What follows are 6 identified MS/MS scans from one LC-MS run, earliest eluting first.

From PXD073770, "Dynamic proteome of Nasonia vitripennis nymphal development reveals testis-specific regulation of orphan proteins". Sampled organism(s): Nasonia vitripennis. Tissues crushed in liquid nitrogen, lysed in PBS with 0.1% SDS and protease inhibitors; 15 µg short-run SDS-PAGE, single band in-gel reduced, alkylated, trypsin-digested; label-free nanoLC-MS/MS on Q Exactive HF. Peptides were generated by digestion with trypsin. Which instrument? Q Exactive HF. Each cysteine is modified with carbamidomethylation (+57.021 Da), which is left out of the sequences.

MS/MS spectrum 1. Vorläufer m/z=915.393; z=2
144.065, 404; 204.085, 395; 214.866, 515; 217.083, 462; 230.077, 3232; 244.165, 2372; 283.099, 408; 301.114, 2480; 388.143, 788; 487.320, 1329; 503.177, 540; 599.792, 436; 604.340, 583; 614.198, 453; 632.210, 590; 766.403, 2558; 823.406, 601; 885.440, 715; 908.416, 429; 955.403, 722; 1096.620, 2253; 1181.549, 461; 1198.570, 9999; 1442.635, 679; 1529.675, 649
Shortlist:
1. NDASDEPSEQEQQQPK (prob. 90%)
Taxon: Nasonia vitripennis
Peak annotations:
144.065, 404 ?; 204.085, 395 ?; 214.866, 515 ?; 217.083, 462 SE internal; 230.077, 3232 b2; 244.165, 2372 y2; 283.099, 408 b3-H2O; 301.114, 2480 b3; 388.143, 788 b4; 487.320, 1329 ?; 503.177, 540 b5; 599.792, 436 y10²⁺; 604.340, 583 ?; 614.198, 453 b6-H2O; 632.210, 590 b6; 766.403, 2558 ?; 823.406, 601 ?; 885.440, 715 y7; 908.416, 429 ?; 955.403, 722 ?; 1096.620, 2253 ?; 1181.549, 461 y10-NH3; 1198.570, 9999 y10; 1442.635, 679 y12; 1529.675, 649 y13

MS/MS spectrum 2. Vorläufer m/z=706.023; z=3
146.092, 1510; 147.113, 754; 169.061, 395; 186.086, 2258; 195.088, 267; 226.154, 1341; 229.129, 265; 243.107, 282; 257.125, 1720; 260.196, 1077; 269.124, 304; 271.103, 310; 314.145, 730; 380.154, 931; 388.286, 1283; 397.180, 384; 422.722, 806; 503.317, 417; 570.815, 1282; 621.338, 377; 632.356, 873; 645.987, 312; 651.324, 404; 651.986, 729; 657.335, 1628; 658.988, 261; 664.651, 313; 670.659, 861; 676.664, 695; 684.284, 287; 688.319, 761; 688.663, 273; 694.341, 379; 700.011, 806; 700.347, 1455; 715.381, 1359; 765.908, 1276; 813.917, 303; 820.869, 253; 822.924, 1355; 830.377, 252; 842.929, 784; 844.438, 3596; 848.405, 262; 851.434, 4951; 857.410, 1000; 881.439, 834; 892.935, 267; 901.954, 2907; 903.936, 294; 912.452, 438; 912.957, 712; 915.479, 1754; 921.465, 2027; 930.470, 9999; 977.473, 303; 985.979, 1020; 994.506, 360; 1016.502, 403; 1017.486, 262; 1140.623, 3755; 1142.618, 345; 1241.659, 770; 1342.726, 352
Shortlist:
1. AGQGTGNTSTTPKAPDEDKIK (prob. 99%)
Peak annotations:
146.092, 1510 ?; 147.113, 754 y1; 169.061, 395 ?; 186.086, 2258 GQ internal; 195.088, 267 ?; 226.154, 1341 PK internal; 229.129, 265 a3; 243.107, 282 GQG internal; 257.125, 1720 b3; 260.196, 1077 y2; 269.124, 304 ?; 271.103, 310 ?; 314.145, 730 b4; 380.154, 931 ?; 388.286, 1283 y3; 397.180, 384 b5-H2O; 422.722, 806 y7²⁺; 503.317, 417 y4; 570.815, 1282 y10²⁺; 621.338, 377 y11²⁺; 632.356, 873 y5; 645.987, 312 ?; 651.324, 404 ?; 651.986, 729 ?; 657.335, 1628 ?; 658.988, 261 ?; 664.651, 313 ?; 670.659, 861 ?; 676.664, 695 ?; 684.284, 287 ?; 688.319, 761 ?; 688.663, 273 ?; 694.341, 379 ?; 700.011, 806 precursor-H2O³⁺; 700.347, 1455 precursor-NH3³⁺; 715.381, 1359 y13²⁺; 765.908, 1276 y14²⁺; 813.917, 303 y15-H2O²⁺; 820.869, 253 ?; 822.924, 1355 y15²⁺; 830.377, 252 ?; 842.929, 784 y16-NH3²⁺; 844.438, 3596 y7; 848.405, 262 ?; 851.434, 4951 y16²⁺; 857.410, 1000 ?; 881.439, 834 ?; 892.935, 267 ?; 901.954, 2907 y17²⁺; 903.936, 294 ?; 912.452, 438 ?; 912.957, 712 ?; 915.479, 1754 y8; 921.465, 2027 y18-H2O²⁺; 930.470, 9999 y18²⁺; 977.473, 303 ?; 985.979, 1020 y19-NH3²⁺; 994.506, 360 y19²⁺; 1016.502, 403 ?; 1017.486, 262 ?; 1140.623, 3755 y10; 1142.618, 345 ?; 1241.659, 770 y11; 1342.726, 352 y12

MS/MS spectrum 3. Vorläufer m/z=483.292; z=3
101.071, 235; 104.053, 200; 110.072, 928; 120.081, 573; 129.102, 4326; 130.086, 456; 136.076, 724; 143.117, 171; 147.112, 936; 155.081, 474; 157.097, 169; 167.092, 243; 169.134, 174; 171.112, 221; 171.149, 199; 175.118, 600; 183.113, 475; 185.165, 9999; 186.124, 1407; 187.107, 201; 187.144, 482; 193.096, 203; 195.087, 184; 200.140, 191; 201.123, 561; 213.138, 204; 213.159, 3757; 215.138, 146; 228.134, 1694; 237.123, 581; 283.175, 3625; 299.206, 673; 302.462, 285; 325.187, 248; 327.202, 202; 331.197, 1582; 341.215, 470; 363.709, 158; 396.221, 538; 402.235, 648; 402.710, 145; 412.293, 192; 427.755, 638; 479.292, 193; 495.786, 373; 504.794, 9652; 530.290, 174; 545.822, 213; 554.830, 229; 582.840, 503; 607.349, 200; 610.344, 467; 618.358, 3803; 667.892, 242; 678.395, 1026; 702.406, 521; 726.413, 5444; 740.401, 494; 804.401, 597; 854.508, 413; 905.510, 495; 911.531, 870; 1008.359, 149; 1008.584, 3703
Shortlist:
1. LVAGVPGKPVQAPSK (prob. 99%)
Taxon: Nasonia vitripennis
Peak annotations:
101.071, 235 imm Q; 104.053, 200 ?; 110.072, 928 ?; 120.081, 573 ?; 129.102, 4326 y1-H2O; 130.086, 456 y1-NH3; 136.076, 724 ?; 143.117, 171 VA-CO internal; 147.112, 936 y1; 155.081, 474 PG internal; 157.097, 169 y3-H2O²⁺; 167.092, 243 ?; 169.134, 174 ?; 171.112, 221 VA internal; 171.149, 199 ?; 175.118, 600 ?; 183.113, 475 ?; 185.165, 9999 a2; 186.124, 1407 GK internal; 187.107, 201 ?; 187.144, 482 ?; 193.096, 203 ?; 195.087, 184 ?; 200.140, 191 VQ-CO internal; 201.123, 561 ?; 213.138, 204 ?; 213.159, 3757 b2; 215.138, 146 ?; 228.134, 1694 VQ internal; 237.123, 581 ?; 283.175, 3625 PGK internal; 299.206, 673 ?; 302.462, 285 ?; 325.187, 248 PVQ internal; 327.202, 202 VAGV internal; 331.197, 1582 y3; 341.215, 470 b4; 363.709, 158 y7²⁺; 396.221, 538 PVQA internal; 402.235, 648 y4; 402.710, 145 ?; 412.293, 192 ?; 427.755, 638 y8²⁺; 479.292, 193 ?; 495.786, 373 y10-H2O²⁺; 504.794, 9652 y10²⁺; 530.290, 174 y5; 545.822, 213 ?; 554.830, 229 ?; 582.840, 503 y12²⁺; 607.349, 200 ?; 610.344, 467 ?; 618.358, 3803 y13²⁺; 667.892, 242 y14²⁺; 678.395, 1026 ?; 702.406, 521 ?; 726.413, 5444 y7; 740.401, 494 ?; 804.401, 597 ?; 854.508, 413 y8; 905.510, 495 ?; 911.531, 870 y9; 1008.359, 149 ?; 1008.584, 3703 y10

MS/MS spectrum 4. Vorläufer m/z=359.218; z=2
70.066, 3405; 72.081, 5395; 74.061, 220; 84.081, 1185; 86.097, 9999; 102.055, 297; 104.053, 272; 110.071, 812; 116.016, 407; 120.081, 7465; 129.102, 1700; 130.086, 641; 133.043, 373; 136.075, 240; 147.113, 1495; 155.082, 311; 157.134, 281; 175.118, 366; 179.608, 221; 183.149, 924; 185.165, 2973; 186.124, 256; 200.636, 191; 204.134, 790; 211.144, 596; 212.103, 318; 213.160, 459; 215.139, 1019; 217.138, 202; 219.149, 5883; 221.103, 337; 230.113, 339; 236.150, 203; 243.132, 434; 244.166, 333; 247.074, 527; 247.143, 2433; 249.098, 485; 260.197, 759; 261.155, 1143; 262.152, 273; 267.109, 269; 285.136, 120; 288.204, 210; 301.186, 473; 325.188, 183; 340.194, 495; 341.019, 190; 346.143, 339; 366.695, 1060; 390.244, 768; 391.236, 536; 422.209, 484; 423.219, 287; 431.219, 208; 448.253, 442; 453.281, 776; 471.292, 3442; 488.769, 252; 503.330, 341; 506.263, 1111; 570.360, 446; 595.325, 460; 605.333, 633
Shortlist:
1. FVLPGGK (prob. 99%)
Taxon: Nasonia vitripennis
Peak annotations:
70.066, 3405 imm P; 72.081, 5395 imm V; 74.061, 220 ?; 84.081, 1185 imm K-NH3; 86.097, 9999 imm L/I; 102.055, 297 ?; 104.053, 272 ?; 110.071, 812 ?; 116.016, 407 ?; 120.081, 7465 imm F; 129.102, 1700 y1-H2O; 130.086, 641 y1-NH3; 133.043, 373 ?; 136.075, 240 ?; 147.113, 1495 y1; 155.082, 311 PG internal; 157.134, 281 ?; 175.118, 366 ?; 179.608, 221 y4²⁺; 183.149, 924 LP-CO internal; 185.165, 2973 VL-CO internal; 186.124, 256 y2-H2O; 200.636, 191 ?; 204.134, 790 y2; 211.144, 596 LP internal; 212.103, 318 PGG internal; 213.160, 459 VL internal; 215.139, 1019 ?; 217.138, 202 ?; 219.149, 5883 a2; 221.103, 337 ?; 230.113, 339 ?; 236.150, 203 y5²⁺; 243.132, 434 ?; 244.166, 333 ?; 247.074, 527 ?; 247.143, 2433 b2; 249.098, 485 ?; 260.197, 759 ?; 261.155, 1143 y3; 262.152, 273 ?; 267.109, 269 ?; 285.136, 120 ?; 288.204, 210 ?; 301.186, 473 ?; 325.188, 183 LPGG internal; 340.194, 495 ?; 341.019, 190 ?; 346.143, 339 ?; 366.695, 1060 ?; 390.244, 768 ?; 391.236, 536 ?; 422.209, 484 ?; 423.219, 287 ?; 431.219, 208 ?; 448.253, 442 ?; 453.281, 776 ?; 471.292, 3442 y5; 488.769, 252 ?; 503.330, 341 ?; 506.263, 1111 ?; 570.360, 446 y6; 595.325, 460 ?; 605.333, 633 ?

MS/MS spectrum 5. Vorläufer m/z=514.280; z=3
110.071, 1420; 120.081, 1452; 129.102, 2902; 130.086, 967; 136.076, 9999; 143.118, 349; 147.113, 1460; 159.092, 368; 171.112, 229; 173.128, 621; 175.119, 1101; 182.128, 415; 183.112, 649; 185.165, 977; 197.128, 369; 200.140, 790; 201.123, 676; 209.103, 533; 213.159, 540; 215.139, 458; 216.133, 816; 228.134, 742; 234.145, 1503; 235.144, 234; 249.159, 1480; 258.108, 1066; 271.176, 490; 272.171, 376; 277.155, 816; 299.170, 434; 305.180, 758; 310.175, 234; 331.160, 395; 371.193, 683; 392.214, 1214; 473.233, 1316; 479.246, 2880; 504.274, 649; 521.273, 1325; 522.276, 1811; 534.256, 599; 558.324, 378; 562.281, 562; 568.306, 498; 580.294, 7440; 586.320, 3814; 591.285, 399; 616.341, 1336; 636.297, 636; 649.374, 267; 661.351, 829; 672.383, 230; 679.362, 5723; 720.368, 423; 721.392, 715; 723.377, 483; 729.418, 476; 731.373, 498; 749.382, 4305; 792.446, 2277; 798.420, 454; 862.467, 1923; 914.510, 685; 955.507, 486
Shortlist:
1. SKDAAIYLVTSSASK (prob. 99%)
Taxon: Nasonia vitripennis
Peak annotations:
110.071, 1420 ?; 120.081, 1452 ?; 129.102, 2902 y1-H2O; 130.086, 967 y1-NH3; 136.076, 9999 imm Y; 143.118, 349 ?; 147.113, 1460 y1; 159.092, 368 ?; 171.112, 229 ?; 173.128, 621 VT-CO internal; 175.119, 1101 ?; 182.128, 415 ?; 183.112, 649 VT-H2O internal; 185.165, 977 LV-CO internal; 197.128, 369 ?; 200.140, 790 ?; 201.123, 676 VT internal; 209.103, 533 ?; 213.159, 540 LV internal; 215.139, 458 ?; 216.133, 816 b2; 228.134, 742 ?; 234.145, 1503 y2; 235.144, 234 ?; 249.159, 1480 IY-CO internal; 258.108, 1066 DAA internal; 271.176, 490 ?; 272.171, 376 ?; 277.155, 816 IY internal; 299.170, 434 ?; 305.180, 758 y3; 310.175, 234 ?; 331.160, 395 b3; 371.193, 683 DAAI internal; 392.214, 1214 y4; 473.233, 1316 b5; 479.246, 2880 y5; 504.274, 649 ?; 521.273, 1325 ?; 522.276, 1811 ?; 534.256, 599 ?; 558.324, 378 a6; 562.281, 562 y6-H2O; 568.306, 498 b6-H2O; 580.294, 7440 y6; 586.320, 3814 b6; 591.285, 399 ?; 616.341, 1336 ?; 636.297, 636 ?; 649.374, 267 ?; 661.351, 829 y7-H2O; 672.383, 230 ?; 679.362, 5723 y7; 720.368, 423 ?; 721.392, 715 a7; 723.377, 483 ?; 729.418, 476 ?; 731.373, 498 b7-H2O; 749.382, 4305 b7; 792.446, 2277 y8; 798.420, 454 ?; 862.467, 1923 b8; 914.510, 685 ?; 955.507, 486 y9
Likely co-fragmented peptide: LGGAIAEQLR, 2+, precursor 514.30. Ions: 171.112 = b2, 175.119 = y1, 228.134 = b3, 299.170 = b4, 616.341 = y5, 914.510 = y9

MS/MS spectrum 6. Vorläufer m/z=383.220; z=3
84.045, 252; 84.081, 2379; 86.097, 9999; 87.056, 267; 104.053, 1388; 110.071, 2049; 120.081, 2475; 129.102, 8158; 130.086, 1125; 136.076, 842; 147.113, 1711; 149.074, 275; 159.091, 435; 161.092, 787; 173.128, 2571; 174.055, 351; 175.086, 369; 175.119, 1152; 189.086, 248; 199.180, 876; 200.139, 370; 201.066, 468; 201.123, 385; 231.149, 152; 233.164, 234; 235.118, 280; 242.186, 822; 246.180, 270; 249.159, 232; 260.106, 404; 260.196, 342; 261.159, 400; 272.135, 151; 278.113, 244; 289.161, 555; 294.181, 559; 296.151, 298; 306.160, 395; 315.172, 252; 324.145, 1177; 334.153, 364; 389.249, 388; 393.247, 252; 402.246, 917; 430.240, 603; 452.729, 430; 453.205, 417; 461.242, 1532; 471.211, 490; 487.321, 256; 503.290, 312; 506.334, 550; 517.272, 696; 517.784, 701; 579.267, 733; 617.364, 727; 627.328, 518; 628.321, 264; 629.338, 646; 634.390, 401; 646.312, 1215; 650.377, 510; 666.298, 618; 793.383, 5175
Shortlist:
1. ILKFEDLNR (prob. 99%)
Taxon: Nasonia vitripennis
Peak annotations:
84.045, 252 imm E-H2O; 84.081, 2379 imm K-NH3; 86.097, 9999 imm L/I; 87.056, 267 imm N; 104.053, 1388 ?; 110.071, 2049 ?; 120.081, 2475 imm F; 129.102, 8158 ?; 130.086, 1125 ?; 136.076, 842 ?; 147.113, 1711 ?; 149.074, 275 ?; 159.091, 435 ?; 161.092, 787 ?; 173.128, 2571 ?; 174.055, 351 ?; 175.086, 369 ?; 175.119, 1152 y1; 189.086, 248 ?; 199.180, 876 a2; 200.139, 370 ?; 201.066, 468 ?; 201.123, 385 ?; 231.149, 152 ?; 233.164, 234 ?; 235.118, 280 ?; 242.186, 822 LK internal; 246.180, 270 ?; 249.159, 232 ?; 260.106, 404 ?; 260.196, 342 ?; 261.159, 400 ?; 272.135, 151 y2-NH3; 278.113, 244 ?; 289.161, 555 y2; 294.181, 559 ?; 296.151, 298 ?; 306.160, 395 ?; 315.172, 252 ?; 324.145, 1177 ?; 334.153, 364 ?; 389.249, 388 ?; 393.247, 252 ?; 402.246, 917 y3; 430.240, 603 ?; 452.729, 430 y7-NH3²⁺; 453.205, 417 ?; 461.242, 1532 y7²⁺; 471.211, 490 ?; 487.321, 256 ?; 503.290, 312 ?; 506.334, 550 ?; 517.272, 696 y4; 517.784, 701 y8²⁺; 579.267, 733 ?; 617.364, 727 ?; 627.328, 518 ?; 628.321, 264 ?; 629.338, 646 ?; 634.390, 401 ?; 646.312, 1215 y5; 650.377, 510 ?; 666.298, 618 ?; 793.383, 5175 y6